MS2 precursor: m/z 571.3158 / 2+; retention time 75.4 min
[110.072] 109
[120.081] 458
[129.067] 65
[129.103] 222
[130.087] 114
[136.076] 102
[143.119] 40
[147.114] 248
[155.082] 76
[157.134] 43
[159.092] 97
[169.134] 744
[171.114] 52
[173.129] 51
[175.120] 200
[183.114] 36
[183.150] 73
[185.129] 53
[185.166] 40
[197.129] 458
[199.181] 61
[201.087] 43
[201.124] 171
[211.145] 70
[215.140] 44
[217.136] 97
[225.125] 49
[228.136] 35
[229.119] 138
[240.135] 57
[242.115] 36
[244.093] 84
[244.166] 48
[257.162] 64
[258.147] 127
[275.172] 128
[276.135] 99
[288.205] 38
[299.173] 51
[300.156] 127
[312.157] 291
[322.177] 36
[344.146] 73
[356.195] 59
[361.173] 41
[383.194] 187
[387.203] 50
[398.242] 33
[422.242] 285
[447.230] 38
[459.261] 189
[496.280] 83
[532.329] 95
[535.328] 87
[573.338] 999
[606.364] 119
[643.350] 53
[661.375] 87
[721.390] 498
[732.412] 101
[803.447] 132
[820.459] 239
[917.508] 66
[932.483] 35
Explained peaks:
y1: 147.114
y2: 275.172
y3: 422.242
y4: 535.328
y5: 606.364
y6: 721.390
y7: 820.459
y8: 917.508
y8(2+): 459.261
b2: 225.125
b3: 322.177
y1-H2O: 129.103
y1-NH3: 130.087
y2-H2O: 257.162
y2-NH3: 258.147
a2: 197.129
internal-DAI: 300.156
internal-PVD: 312.157
internal-PVDA: 383.194
internal-PVDAI: 496.280
internal-PVDAIF: 643.350
F immonium: 120.081
What it could be:
1. [-17.0265]-QIPVDAIFQK	99%
Mods: cyclisation to pyroglutamate on the N-terminus; Measured neutral mass: 1140.617 Da; Residues whose order the peaks leave open: Q1-I2

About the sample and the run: Proteins were subjected to digestion with trypsin. Fragmentation was done with HCD.